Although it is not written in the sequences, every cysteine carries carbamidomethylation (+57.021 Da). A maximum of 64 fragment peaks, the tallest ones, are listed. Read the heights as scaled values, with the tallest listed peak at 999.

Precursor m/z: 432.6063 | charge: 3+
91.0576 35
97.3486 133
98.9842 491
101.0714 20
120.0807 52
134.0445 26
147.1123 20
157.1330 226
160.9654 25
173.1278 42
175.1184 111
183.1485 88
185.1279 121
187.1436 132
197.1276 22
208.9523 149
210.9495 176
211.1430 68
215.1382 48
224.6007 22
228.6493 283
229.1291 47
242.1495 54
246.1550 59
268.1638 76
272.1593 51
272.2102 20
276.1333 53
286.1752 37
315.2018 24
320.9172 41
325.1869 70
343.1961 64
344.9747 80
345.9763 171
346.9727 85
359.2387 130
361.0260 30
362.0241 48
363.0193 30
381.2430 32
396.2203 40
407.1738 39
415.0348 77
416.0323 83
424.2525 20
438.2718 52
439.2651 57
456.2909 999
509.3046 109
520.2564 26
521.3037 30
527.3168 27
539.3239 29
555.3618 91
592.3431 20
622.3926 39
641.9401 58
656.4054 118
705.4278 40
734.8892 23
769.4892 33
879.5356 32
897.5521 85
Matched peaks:
* 175.1184 = y1
* 246.1550 = y2
* 359.2387 = y3
* 456.2909 = y4
* 228.6493 = y4^2
* 555.3618 = y5
* 656.4054 = y6
* 769.4892 = y7
* 897.5521 = y9
* 185.1279 = b2
* 286.1752 = b3
* 527.3168 = b6
* 229.1291 = y2-NH3
* 439.2651 = y4-NH3
* 879.5356 = y9-H2O
* 268.1638 = b3-H2O
* 438.2718 = b5-H2O
* 509.3046 = b6-H2O
* 622.3926 = b7-H2O
* 157.1330 = a2
* 183.1485 = int PL-CO
* 187.1436 = int LT-CO
* 197.1276 = int VP
* 211.1430 = int PL
* 215.1382 = int LT
* 242.1495 = int LGA
* 272.1593 = int TLG
* 343.1961 = int TLGA
Match: ALTLGALTVPLAR (99%)
Mods: none | Molecular formula: C59H106N16O16 | Theoretical neutral mass: 1294.7973 Da | Error: -0.2 ppm | Intensity explained: 58% | Backbone bonds with an ion: 10 of 12 | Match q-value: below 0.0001 | Residues the ladder does not order: A1-L2, G5-A6

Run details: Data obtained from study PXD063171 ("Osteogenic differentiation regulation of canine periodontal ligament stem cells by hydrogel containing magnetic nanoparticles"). The sample was obtained from Canis lupus lupus. The study tests whether an injectable silk fibroin hydrogel containing magnetic nanohydroxyapatite and/or osteogenic growth peptide promotes osteogenic differentiation of canine periodontal ligament stem cells. Proteomics of cells cultured with the different hydrogel formulations was used to identify the signalling pathways involved. Sample conditions: material: periodontal ligament stem cells. Protease for the digest: trypsin. These spectra were measured on Q Exactive.